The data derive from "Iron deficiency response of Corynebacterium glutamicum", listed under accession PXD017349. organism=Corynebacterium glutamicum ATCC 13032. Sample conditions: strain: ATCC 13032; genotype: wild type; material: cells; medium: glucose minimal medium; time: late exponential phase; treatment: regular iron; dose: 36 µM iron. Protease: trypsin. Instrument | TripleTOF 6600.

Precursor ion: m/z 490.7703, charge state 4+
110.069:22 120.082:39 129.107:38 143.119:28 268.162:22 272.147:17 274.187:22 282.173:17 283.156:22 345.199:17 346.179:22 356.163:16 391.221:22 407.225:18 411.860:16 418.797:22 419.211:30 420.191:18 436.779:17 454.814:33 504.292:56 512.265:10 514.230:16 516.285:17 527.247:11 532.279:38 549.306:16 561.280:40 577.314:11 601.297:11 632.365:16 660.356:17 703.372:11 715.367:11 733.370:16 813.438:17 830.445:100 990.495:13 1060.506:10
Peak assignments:
mz,ion
733.370,y6
830.445,y7 +P
419.211,b3 +RDF
532.279,b4 +L
660.356,b5 +Q
346.179,y3-NH3
715.367,y6-H2O
391.221,a3
120.082,imm(F)
Proposed sequence: RDFLQATGLKPQELTSR
ID confidence: 0.90
Modifications: none
Calculated mass: 1959.0538 Da
Error: -0.9 ppm
Matched intensity: 33%
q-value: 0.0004
Measured neutral mass: 1959.052 Da
Residues the ladder does not order: R1-F3, A6-K10, Q12-R17